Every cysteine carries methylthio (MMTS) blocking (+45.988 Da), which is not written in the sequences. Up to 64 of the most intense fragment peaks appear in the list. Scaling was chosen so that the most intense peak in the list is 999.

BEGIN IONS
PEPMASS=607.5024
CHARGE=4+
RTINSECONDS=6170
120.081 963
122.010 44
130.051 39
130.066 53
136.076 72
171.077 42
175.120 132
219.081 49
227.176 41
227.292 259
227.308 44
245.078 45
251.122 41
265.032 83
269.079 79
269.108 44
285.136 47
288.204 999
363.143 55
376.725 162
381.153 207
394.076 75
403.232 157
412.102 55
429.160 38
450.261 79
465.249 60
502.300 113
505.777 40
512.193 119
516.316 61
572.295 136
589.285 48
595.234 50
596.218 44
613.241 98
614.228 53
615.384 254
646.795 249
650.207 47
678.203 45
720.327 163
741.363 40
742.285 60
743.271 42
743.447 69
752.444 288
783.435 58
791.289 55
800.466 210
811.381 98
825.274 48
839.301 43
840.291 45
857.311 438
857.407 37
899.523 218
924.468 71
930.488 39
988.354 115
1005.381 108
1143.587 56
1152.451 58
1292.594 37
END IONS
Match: NEHMTEDMFCDEFHLVDLR, near certain, 99%
Mods: only the fixed ones
Monoisotopic mass: 2425.9800 Da
Precursor error: +0.2 ppm
Backbone bonds with an ion: 15 of 18
Protein: GDP-mannose 3,5-epimerase (At5g28840, Q93VR3)
Organism: Arabidopsis thaliana
Peak assignments:
y2	288.20
imm. F	120.08
b7	857.31
y6	752.44
y5	615.38
y10(2+)	646.80
b3	381.15
y11(2+)	720.33
y6(2+)	376.73
y3	403.23
y9(2+)	572.30
y1	175.12
b4	512.19
b8	988.35
y4	502.30
b5	613.24
int(CD)	265.03
y7(2+)	450.26
int(CDE)	394.08
b6	742.29
int(HLVD)	465.25
y9	1143.59
int(FCD)	412.10
b3-18	363.14
b5-18	595.23
int(FH)	285.14
int(ED)	245.08
b7-17	840.29
int(HM)	269.11
b5-17	596.22
b7-18	839.30
y8-18(2+)	505.78
b7(2+)	429.16

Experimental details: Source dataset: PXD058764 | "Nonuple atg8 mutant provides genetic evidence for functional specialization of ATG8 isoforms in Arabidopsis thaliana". The sample was prepared from Arabidopsis thaliana. Experimental condition: strain: Col-0; material: seedlings, 7-day-old; extract: streptavidin pull-down of biotinylated proteins, on-bead trypsin digest. The digestion used trypsin. Acquisition: HCD on Orbitrap Exploris 480.